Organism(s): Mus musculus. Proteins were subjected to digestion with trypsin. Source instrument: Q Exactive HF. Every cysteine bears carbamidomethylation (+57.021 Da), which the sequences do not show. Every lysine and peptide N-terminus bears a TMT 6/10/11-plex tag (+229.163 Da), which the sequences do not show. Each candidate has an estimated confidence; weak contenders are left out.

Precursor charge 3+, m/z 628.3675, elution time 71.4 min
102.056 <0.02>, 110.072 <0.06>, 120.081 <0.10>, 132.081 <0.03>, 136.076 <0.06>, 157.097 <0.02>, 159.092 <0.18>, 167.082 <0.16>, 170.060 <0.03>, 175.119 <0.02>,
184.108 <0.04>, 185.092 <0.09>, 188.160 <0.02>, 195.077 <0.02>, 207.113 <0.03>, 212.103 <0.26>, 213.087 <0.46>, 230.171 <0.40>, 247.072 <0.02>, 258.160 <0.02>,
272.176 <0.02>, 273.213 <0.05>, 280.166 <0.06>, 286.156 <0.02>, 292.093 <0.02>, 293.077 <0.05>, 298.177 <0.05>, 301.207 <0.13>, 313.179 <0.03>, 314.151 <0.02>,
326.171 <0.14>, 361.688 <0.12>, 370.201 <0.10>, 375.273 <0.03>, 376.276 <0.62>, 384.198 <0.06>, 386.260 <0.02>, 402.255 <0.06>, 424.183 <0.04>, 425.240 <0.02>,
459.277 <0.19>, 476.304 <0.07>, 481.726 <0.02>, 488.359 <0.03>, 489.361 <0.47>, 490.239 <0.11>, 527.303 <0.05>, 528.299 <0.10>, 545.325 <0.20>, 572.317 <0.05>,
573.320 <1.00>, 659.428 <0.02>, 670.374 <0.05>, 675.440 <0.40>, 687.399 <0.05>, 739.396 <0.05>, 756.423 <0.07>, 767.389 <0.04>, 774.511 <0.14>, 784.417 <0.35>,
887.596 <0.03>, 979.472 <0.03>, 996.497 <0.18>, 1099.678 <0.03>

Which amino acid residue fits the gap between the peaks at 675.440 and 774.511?
A residue mass of 99.068, that of valine (V), matches the observed gap of 99.071.

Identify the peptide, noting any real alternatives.
ATGNPNPDIVWLK
Reliability: 99%

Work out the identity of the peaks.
{"imm. W": 159.092, "internal-NP-CO": 184.108, "internal-PD-CO": 185.092, "internal-NP": 212.103, "internal-PD": 213.087, "cleaved tag": 230.171, "internal-VW-CO": 258.160, "a1": 273.213, "internal-VW": 286.156, "b1": 301.207, "internal-PDI": 326.171, "y1": 376.276, "b2": 402.255, "internal-PNPD": 424.183, "internal-PDIV": 425.240, "b3": 459.277, "y2": 489.361, "y12(3+)": 528.299, "a4": 545.325, "b4": 573.320, "b5": 670.374, "y3": 675.440, "a6": 756.423, "b6-NH3": 767.389, "y4": 774.511, "b6": 784.417, "y5": 887.596, "b8-NH3": 979.472, "b8": 996.497, "y7": 1099.678}